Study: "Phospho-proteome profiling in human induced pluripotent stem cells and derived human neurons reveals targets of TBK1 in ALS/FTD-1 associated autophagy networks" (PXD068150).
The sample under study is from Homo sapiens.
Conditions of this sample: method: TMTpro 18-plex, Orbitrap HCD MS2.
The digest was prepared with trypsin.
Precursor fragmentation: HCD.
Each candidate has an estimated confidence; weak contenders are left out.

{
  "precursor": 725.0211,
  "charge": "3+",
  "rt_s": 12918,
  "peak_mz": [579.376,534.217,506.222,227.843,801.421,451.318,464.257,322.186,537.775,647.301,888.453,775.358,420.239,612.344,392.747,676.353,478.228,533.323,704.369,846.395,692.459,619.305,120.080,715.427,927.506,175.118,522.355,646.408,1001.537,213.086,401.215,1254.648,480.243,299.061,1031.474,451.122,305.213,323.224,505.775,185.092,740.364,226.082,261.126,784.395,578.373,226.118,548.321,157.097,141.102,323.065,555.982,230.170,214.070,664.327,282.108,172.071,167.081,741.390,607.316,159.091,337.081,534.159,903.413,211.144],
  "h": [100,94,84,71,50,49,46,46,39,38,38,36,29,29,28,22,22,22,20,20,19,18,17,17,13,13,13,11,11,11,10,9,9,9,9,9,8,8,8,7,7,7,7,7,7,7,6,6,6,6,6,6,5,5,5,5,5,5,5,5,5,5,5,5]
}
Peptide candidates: {"[TMTpro]-DILS[Phospho]PDM[Oxidation]ISPPLGDFR": "99%"}
Mods: a TMTpro tag on the N-terminus, phosphorylation on S4 and oxidation on M7
Theoretical neutral mass: 2172.0499 Da
Error: -3.9 ppm
Cleavages seen: 10 of 15
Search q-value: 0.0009
Protein: Cdc42 effector protein 3 (CDC42EP3, Q9UKI2)
Organism: Homo sapiens
Peak labels:
* 120.080 = F immonium
* 175.118 = y1
* 305.213 = cleaved tag
* 322.186 = y2
* 401.215 = y7++
* 420.239 = b1
* 480.243 = int(PPLGD)
* 533.323 = b2
* 607.316 = y5
* 646.408 = b3
* 704.369 = y6
* 715.427 = b4-H3PO4
* 784.395 = y7-NH3
* 801.421 = y7
* 888.453 = y8
* 927.506 = b6-H3PO4
* 1001.537 = y9